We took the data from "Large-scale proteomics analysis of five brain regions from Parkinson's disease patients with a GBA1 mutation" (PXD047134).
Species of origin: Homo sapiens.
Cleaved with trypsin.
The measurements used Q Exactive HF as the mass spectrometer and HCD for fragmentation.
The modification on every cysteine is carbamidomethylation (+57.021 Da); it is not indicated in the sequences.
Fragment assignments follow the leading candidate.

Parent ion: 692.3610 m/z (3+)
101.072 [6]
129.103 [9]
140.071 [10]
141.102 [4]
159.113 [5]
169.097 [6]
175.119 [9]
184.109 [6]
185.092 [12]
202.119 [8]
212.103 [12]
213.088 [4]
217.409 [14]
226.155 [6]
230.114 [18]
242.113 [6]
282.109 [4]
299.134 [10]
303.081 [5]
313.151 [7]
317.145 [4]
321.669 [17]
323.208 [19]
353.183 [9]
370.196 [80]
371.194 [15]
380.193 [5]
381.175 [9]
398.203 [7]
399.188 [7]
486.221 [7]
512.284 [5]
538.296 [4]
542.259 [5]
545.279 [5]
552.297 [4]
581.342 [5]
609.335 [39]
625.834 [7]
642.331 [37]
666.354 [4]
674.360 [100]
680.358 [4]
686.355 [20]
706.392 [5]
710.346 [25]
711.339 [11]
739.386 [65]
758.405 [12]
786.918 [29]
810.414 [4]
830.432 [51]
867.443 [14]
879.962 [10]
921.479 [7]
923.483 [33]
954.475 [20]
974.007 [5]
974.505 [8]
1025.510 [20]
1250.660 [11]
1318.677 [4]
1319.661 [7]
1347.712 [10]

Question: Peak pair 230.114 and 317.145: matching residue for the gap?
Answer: Gap of 87.031 observed, consistent with residue mass 87.032 for serine (S).

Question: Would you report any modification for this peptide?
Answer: No, there is none to report.

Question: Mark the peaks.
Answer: 674.360 = y14++; 370.196 = y7++; 739.386 = y7; 830.432 = y18++; 642.331 = y6; 923.483 = y20++; 786.918 = y17++; 710.346 = b8-H2O; 1025.510 = y11; 686.355 = precursor-H2O+++; 954.475 = y10; 323.208 = int(PPK); 230.114 = b2; 321.669 = y6++; 867.443 = y9; 758.405 = y16++; 212.103 = b2-H2O; 1250.660 = y13; 299.134 = b3-H2O; 1347.712 = y14; 879.962 = y19++; 175.119 = y1; 202.119 = a2; 974.505 = y21++ isotope; 398.203 = b4-H2O; 486.221 = b5-NH3; 625.834 = y13++; 399.188 = b4-NH3; 1319.661 = b15-NH3; 313.151 = int(SGPA); 226.155 = int(PK); 169.097 = int(PA); 101.072 = a1; 242.113 = int(SGP); 545.279 = y5; 974.007 = y21++; 542.259 = b6-H2O; 512.284 = int(PKASGA); 538.296 = int(PPKASG); 1318.677 = b15-H2O; 141.102 = int(PA-CO); 810.414 = y8; 317.145 = b3; 552.297 = b12-H2O++; 213.088 = b2-NH3

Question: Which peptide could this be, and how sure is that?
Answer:
1. QTSVSGPAPPKASGAPPGGQQR [0.99]